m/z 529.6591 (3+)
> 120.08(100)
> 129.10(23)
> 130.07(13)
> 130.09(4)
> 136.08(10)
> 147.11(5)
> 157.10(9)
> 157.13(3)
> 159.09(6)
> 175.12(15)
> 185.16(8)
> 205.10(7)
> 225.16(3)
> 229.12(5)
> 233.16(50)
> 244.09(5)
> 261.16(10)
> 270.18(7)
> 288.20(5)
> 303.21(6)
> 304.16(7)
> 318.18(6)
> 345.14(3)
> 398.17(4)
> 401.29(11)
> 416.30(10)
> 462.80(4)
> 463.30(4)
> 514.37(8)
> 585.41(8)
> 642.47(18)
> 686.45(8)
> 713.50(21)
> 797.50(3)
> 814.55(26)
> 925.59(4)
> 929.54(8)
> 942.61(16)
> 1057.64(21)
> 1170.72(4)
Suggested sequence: LFGVIDQTAIILRK (secure)
Modified residues: none; Formula: C74H127N19O19; Error: -0.1 ppm; Explained intensity: 75%; Backbone bonds with an ion: 11 of 13; Taxon: Priestia megaterium; Measured neutral mass: 1585.955 Da; Order taken from the database: L1-F2
Ions assigned:
> 120.08(100) F immonium
> 129.10(23) y1-H2O
> 130.07(13) ?
> 130.09(4) y1-NH3
> 136.08(10) ?
> 147.11(5) y1
> 157.10(9) int(GV)
> 157.13(3) ?
> 159.09(6) ?
> 175.12(15) ?
> 185.16(8) ?
> 205.10(7) int(FG)
> 225.16(3) ?
> 229.12(5) int(ID)
> 233.16(50) a2
> 244.09(5) int(DQ)
> 261.16(10) b2
> 270.18(7) ?
> 288.20(5) ?
> 303.21(6) y2
> 304.16(7) int(FGV)
> 318.18(6) b3
> 345.14(3) int(DQT)
> 398.17(4) ?
> 401.29(11) ?
> 416.30(10) y3
> 462.80(4) y8-H2O++
> 463.30(4) y8-NH3++
> 514.37(8) ?
> 585.41(8) ?
> 642.47(18) y5
> 686.45(8) ?
> 713.50(21) y6
> 797.50(3) ?
> 814.55(26) y7
> 925.59(4) y8-NH3
> 929.54(8) ?
> 942.61(16) y8
> 1057.64(21) y9
> 1170.72(4) y10

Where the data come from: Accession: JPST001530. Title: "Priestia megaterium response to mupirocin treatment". The material is from Priestia megaterium NBRC 15308 = ATCC 14581. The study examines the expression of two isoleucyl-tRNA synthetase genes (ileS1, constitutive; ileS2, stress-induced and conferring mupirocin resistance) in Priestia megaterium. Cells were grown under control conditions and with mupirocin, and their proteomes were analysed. Sample conditions: strain: NBRC 15308 (ATCC 14581). Enzyme: trypsin. What were the spectra measured on? Q Exactive.